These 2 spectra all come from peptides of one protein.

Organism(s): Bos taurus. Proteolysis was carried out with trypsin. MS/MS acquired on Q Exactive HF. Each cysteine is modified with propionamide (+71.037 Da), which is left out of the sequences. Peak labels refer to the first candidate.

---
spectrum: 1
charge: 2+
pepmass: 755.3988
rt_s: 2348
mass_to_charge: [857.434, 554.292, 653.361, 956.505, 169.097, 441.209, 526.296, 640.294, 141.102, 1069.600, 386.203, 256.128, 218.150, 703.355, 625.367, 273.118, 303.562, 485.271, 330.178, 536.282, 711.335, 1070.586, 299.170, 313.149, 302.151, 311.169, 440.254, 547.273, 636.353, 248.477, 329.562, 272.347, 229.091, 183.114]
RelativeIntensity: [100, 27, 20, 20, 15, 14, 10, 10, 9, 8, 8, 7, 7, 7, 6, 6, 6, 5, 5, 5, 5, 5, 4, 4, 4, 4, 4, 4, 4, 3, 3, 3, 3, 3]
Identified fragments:
y2 +AK	218.150
y5 +AEE	547.273
y7 +GV	703.355
y9 +PG	857.434
y10 +V	956.505
b2 +PA	169.097
b3 +S	256.128
b4 +G	313.149
b5 +Q	441.209
b6 +L	554.292
b7 +V	653.361
y11-H2O(2+)	526.296
b6-H2O	536.282
a2	141.102
a7	625.367
int(SGQ)	273.118
int(GQL)	299.170
int(VPGG)	311.169
int(SGQL)	386.203
Best match: PASGQLVPGGVAEEAK
Match probability: 99%

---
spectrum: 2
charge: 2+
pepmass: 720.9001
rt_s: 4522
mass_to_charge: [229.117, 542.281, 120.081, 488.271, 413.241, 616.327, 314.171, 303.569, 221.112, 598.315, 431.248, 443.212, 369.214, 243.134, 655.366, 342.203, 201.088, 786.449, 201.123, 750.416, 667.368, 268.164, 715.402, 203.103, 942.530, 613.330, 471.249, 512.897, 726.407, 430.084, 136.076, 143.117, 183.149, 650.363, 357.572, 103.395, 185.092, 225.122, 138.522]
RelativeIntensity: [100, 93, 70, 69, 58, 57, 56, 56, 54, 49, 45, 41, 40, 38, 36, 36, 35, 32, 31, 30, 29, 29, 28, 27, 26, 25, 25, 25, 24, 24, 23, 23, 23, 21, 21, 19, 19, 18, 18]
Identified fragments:
y2 +TT	221.112
y4 +PL	431.248
y5 +G	488.271
y6 +Q	616.327
y7 +V	715.402
y8 +A	786.449
b2 +VE	229.117
b3 +I	342.203
b4 +E	471.249
b5 +A	542.281
b6 +I	655.366
b7 +A	726.407
y2-H2O	203.103
y4-H2O	413.241
y6-H2O	598.315
a2	201.123
int(EA)	201.088
int(EI-H2O)	225.122
int(EI)	243.134
int(GPL)	268.164
int(IEA)	314.171
int(GPLT)	369.214
int(EIEA)	443.212
Best match: VEIEAIAVQGPLTT
Match probability: 99%

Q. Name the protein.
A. 2-iminobutanoate/2-iminopropanoate deaminase (RIDA, Q3T114).

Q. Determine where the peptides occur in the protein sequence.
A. PASGQLVPGGVAEEAK (41-56), VEIEAIAVQGPLTT (121-134).

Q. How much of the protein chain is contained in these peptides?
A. Coverage 22% (30/137 residues).